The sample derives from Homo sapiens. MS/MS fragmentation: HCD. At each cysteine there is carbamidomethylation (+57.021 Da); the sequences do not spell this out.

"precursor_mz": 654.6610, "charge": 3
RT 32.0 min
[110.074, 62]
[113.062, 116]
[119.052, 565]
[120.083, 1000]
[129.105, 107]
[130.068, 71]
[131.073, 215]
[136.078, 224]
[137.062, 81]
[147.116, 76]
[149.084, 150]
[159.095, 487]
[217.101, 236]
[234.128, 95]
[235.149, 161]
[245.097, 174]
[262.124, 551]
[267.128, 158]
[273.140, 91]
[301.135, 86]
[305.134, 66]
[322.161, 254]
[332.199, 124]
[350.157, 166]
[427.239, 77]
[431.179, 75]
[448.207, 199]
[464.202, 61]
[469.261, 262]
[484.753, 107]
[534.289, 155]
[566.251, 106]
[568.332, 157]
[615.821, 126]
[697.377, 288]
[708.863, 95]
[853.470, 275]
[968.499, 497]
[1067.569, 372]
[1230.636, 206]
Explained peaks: 120.083 [Imm-F] | 968.499 [y9] | 159.095 [Imm-W] | 1067.569 [y10] | 697.377 [y6] | 853.470 [y8] | 469.261 [y4] | 136.078 [Imm-Y] | 1230.636 [y11] | 568.332 [y5] | 534.289 [y10(2+)] | 615.821 [y11(2+)] | 332.199 [y3] | 129.105 [y1-18] | 484.753 [y9(2+)] | 708.863 [y12(2+)] | 427.239 [y8(2+)] | 147.116 [y1] | 110.074 [Imm-H]
Matches:
- [+43.0058]-VQFKWYVDGVEVHNAK, 90%
Calculated mass: 1960.9795 Da
Protein match: Immunoglobulin heavy constant gamma 3 (IGHG3, P01860)